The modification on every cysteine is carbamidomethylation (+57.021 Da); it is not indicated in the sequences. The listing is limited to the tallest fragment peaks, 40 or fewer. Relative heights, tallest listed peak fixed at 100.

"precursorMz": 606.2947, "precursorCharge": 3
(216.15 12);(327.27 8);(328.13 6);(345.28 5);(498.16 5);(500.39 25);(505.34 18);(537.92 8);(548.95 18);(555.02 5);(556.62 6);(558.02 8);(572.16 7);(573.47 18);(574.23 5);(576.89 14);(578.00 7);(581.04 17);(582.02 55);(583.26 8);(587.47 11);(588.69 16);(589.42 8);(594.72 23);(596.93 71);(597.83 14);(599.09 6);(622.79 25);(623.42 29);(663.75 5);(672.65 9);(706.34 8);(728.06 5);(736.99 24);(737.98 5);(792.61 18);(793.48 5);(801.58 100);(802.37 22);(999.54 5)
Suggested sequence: SQEEVPPDSDDNKTKK, high, 90%
PTMs: none
Precursor error: +7.5 ppm
Intensity explained: 34%
Backbone bonds with an ion: 4 of 15
Protein match: Inverted formin-2 (INF2, Q27J81)
Taxon: Homo sapiens
Peak annotations: 216.15 [b2], 327.27 [b3-H2O], 345.28 [b3], 573.47 [b5], 622.79 [y11(2+)], 672.65 [y12(2+)], 728.06 [y13-H2O(2+)], 736.99 [y13(2+)], 792.61 [y14-H2O(2+)], 801.58 [y14(2+)]

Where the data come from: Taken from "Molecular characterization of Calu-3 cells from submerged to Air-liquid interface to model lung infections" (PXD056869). Organism(s): Homo sapiens. Proteolysis: trypsin. Spectra were recorded on LTQ Orbitrap Velos using CID fragmentation. Fragments were measured at unit resolution, so match them within 0.5 m/z.